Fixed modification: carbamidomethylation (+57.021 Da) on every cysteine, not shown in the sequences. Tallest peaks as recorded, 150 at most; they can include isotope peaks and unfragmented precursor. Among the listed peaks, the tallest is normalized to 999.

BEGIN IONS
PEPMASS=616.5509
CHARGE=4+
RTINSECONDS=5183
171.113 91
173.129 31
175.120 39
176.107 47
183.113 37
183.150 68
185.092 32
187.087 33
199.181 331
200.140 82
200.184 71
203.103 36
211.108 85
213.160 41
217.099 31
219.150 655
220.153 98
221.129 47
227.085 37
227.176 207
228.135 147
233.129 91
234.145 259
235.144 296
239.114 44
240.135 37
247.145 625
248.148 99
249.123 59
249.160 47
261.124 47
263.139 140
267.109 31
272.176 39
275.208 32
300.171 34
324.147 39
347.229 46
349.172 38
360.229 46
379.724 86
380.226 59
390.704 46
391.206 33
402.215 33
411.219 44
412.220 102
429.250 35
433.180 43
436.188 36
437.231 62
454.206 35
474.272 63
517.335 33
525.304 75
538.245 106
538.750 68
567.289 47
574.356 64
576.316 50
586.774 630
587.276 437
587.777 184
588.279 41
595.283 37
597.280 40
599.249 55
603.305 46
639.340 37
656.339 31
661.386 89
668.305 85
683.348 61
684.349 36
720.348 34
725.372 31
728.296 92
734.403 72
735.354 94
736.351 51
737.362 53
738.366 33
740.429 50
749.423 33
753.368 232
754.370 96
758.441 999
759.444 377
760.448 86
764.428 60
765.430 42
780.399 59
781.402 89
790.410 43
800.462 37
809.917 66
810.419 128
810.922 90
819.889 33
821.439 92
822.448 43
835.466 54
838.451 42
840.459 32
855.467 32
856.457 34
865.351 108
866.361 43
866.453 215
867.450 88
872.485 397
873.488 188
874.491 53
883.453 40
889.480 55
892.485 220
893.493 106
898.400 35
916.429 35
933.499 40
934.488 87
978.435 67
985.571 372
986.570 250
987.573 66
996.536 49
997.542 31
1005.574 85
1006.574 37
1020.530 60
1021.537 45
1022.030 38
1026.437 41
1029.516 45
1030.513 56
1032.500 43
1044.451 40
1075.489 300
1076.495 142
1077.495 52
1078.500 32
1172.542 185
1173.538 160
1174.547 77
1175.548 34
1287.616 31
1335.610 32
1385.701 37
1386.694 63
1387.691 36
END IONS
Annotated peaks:
m/z 586.774: y9^2
m/z 587.276: y9^2 isotope
m/z 1075.489: y8
m/z 753.368: b6
m/z 866.453: b7
m/z 1172.542: y9
m/z 587.777: y9^2 2nd isotope
m/z 1173.538: y9 isotope
m/z 1076.495: y8 isotope
m/z 865.351: y6
m/z 538.245: y8^2
m/z 754.370: b6 isotope
m/z 735.354: b6-H2O
m/z 728.296: y5
m/z 867.450: b7 isotope
m/z 668.305: y10^2
m/z 1174.547: y9 2nd isotope
m/z 538.750: y8^2 isotope
m/z 978.435: y7
m/z 437.231: b3
m/z 1030.513: b8 isotope
m/z 599.249: y4
m/z 737.362: int(PPLHEY)
m/z 1077.495: y8 2nd isotope
m/z 736.351: b6-H2O isotope
m/z 1029.516: b8
m/z 866.361: y6 isotope
m/z 433.180: y6^2
m/z 588.279: y18^4
m/z 272.176: a2
m/z 436.188: y3
m/z 454.206: int(HTTN)
m/z 300.171: b2
m/z 1175.548: y9 3rd isotope
m/z 738.366: int(PPLHEY) isotope
m/z 1078.500: y8 3rd isotope
m/z 1335.610: y10
m/z 725.372: a6
Possible peptides:
1. LWHTTNIYVYPPLHEYCEK | 0.99
Molecular formula: C116H163N27O31S; Precursor mass error: +0.6 ppm; Intensity explained: 28%; Backbone bonds with an ion: 14 of 18; Protein: Alanine--glyoxylate aminotransferase 2, mitochondrial (LOC127370292, A0A8C4HAX1); Location: 139-157
Probably co-isolated: FVINPSGGLISK [z=2] - y2 234.145, b2 247.145, y3 347.229, b3 360.229, b4 474.272, y5 517.335, y6 574.356, y7 661.386, y8 758.441, y9 872.485, y10 985.571

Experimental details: Source organism: Dicentrarchus labrax. Experimental condition: material: liver; time: 85 days of feeding. Protease used: trypsin. The peptides were measured on Q Exactive.